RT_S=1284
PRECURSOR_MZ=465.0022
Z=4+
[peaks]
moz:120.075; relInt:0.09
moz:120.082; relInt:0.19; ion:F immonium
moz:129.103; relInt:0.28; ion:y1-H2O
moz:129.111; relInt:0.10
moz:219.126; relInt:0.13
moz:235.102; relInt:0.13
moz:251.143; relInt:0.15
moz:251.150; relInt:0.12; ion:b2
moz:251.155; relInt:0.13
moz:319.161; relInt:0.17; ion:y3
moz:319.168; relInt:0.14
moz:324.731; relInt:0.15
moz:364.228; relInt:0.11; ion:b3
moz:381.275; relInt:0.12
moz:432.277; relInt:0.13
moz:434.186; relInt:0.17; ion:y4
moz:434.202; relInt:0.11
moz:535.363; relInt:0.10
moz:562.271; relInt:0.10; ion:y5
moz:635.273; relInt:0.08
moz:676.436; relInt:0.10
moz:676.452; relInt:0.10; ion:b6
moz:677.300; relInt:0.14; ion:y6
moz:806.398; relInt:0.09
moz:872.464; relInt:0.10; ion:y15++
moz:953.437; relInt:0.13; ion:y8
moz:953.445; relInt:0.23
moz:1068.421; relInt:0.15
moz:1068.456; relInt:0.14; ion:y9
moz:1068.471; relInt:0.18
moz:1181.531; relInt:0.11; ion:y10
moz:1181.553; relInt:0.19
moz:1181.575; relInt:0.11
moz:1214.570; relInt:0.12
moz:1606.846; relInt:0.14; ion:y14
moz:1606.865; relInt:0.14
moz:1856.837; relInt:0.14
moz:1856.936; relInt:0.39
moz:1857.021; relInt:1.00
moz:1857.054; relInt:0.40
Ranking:
1. LHLKALLDFEDKDGDK: 99%
Mods: none
Molecular formula: C83H133N21O27
Calculated mass: 1855.9680 Da
Precursor error: +6.3 ppm
Protein: Major vault protein (MVP, Q14764)
Taxon: Homo sapiens
Observed mass: 1855.980 Da
Residues the ladder does not order: K4-L6, F9-E10, G14-K16

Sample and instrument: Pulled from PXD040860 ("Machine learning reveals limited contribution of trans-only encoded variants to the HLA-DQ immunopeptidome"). Sample from Homo sapiens. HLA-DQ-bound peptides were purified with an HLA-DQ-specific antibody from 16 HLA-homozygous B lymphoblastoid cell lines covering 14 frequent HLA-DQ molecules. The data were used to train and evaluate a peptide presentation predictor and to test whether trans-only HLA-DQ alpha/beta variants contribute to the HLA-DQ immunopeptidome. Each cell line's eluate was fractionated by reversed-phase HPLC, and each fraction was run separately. These are peptides measured without any protease digest. Analysis was carried out on TripleTOF 5600.